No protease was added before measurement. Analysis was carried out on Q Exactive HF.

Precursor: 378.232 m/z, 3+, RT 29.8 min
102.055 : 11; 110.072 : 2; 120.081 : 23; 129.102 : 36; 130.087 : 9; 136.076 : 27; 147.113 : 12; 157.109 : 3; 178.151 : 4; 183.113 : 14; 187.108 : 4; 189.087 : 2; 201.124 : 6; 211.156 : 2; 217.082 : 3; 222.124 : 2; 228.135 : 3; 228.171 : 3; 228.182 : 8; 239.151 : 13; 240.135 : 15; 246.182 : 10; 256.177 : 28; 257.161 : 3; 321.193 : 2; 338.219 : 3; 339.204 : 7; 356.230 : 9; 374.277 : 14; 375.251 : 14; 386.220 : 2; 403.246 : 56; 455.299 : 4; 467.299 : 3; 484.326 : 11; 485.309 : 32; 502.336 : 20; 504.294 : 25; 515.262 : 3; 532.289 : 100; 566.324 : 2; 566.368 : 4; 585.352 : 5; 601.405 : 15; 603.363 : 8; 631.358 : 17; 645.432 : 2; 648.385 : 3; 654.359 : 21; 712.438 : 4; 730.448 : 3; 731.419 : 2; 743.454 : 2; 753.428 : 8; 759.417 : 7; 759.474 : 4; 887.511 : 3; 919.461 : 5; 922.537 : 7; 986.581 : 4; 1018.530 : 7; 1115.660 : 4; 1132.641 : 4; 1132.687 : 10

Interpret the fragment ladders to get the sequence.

A neutral mass of 1131.674 Da follows from the precursor at m/z 378.232 with charge 3+.

y ions: C-terminus first, starting mass water plus a proton (19.018):
y1 147.113: +128.095 = K
y2 246.182: +99.069 = V
y3 374.277: +128.095 = K
y4 502.336: +128.059 = Q
y5 601.405: +99.069 = V
y6 730.448: +129.043 = E
From the last y ion to the whole peptide (MH+): 402.23 = a stretch of undetermined residues

b ions read from the N-terminal end; the starting point is a proton (1.007):
b2 256.177: +255.170 = a gap that could be R + V
b3 403.246: +147.069 = F
b4 532.289: +129.043 = E
b5 631.358: +99.069 = V
b6 759.417: +128.059 = Q
b7 887.511: +128.094 = K
b8 986.581: +99.070 = V
From the last b ion to the whole peptide (MH+, less water): 128.09 = K

Combined: <gap 255.170>FEVQKVK. These steps give only the mass of each gap.

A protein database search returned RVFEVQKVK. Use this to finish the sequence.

RV weighs 255.170, for the gap of 255.170.
Peptide mass: 1131.676 Da (calculated).

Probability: 0.99
Ions assigned: 147.113: y1, 246.182: y2, 374.277: y3, 502.336: y4, 601.405: y5, 730.448: y6, 256.177: b2, 403.246: b3, 532.289: b4, 631.358: b5, 759.417: b6, 887.511: b7, 986.581: b8, 129.102: y1-18, 130.087: y1-17, 228.171: y2-18, 484.326: y4-18, 485.309: y4-17, 712.438: y6-18, 239.151: b2-17, 120.081: b2-17^2, 386.220: b3-17, 515.262: b4-17, 228.182: a2, 375.251: a3, 504.294: a4, 603.363: a5, 731.419: a6, 1132.687: precursor, 228.135: VQ internal, 257.161: QK internal, 356.230: VQK internal, 455.299: VQKV internal, 102.055: E immonium